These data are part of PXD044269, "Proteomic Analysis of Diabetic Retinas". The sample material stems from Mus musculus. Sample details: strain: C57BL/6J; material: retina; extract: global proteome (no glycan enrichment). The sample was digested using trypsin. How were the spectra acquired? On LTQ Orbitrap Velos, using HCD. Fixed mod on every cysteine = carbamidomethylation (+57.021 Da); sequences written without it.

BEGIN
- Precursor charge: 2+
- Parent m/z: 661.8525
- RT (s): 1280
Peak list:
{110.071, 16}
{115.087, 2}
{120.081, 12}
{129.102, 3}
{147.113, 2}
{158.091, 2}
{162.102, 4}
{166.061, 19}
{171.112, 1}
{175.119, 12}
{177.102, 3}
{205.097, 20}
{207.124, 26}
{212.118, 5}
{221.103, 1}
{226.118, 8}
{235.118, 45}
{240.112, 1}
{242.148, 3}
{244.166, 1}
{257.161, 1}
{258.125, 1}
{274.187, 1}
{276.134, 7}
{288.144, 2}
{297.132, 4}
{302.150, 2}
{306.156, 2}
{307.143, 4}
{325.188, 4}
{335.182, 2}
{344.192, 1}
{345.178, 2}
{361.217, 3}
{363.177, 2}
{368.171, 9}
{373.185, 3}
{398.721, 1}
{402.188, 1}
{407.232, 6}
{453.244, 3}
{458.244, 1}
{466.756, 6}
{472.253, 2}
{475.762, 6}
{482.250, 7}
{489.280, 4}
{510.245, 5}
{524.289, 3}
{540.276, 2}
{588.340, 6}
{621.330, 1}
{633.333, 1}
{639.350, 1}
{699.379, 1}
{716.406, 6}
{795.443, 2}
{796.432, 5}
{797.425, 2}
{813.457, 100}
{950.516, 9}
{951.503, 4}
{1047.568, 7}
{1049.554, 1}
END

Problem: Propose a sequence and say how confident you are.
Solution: FGAPHPQVQSVR
Certainty: very strong
Not ruled out: -

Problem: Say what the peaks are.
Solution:
| m/z | ion |
|---|---|
| 110.07 | imm H |
| 120.08 | imm F |
| 158.09 | y1-NH3 |
| 175.12 | y1 |
| 177.10 | a2 |
| 205.10 | b2 |
| 207.12 | PH-CO internal |
| 226.12 | PQ internal |
| 235.12 | PH internal |
| 257.16 | y2-NH3 |
| 258.13 | b3-H2O |
| 274.19 | y2 |
| 276.13 | b3 |
| 306.16 | APH internal |
| 325.19 | PQV internal |
| 344.19 | y3-NH3 |
| 361.22 | y3 |
| 363.18 | HPQ internal |
| 373.19 | b4 |
| 398.72 | y7-NH3^2 |
| 407.23 | y7^2 |
| 453.24 | PQVQ internal |
| 466.76 | y8-H2O^2 |
| 472.25 | y4-NH3 |
| 475.76 | y8^2 |
| 482.25 | a5 |
| 489.28 | y4 |
| 510.25 | b5 |
| 524.29 | y9^2 |
| 540.28 | PQVQS internal |
| 588.34 | y5 |
| 639.35 | PQVQSV internal |
| 699.38 | y6-NH3 |
| 716.41 | y6 |
| 795.44 | y7-H2O |
| 796.43 | y7-NH3 |
| 813.46 | y7 |
| 950.52 | y8 |
| 1047.57 | y9 |

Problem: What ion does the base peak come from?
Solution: Identity of m/z 813.457: y7 - the last 7 residues (PQVQSVR), charge 1+.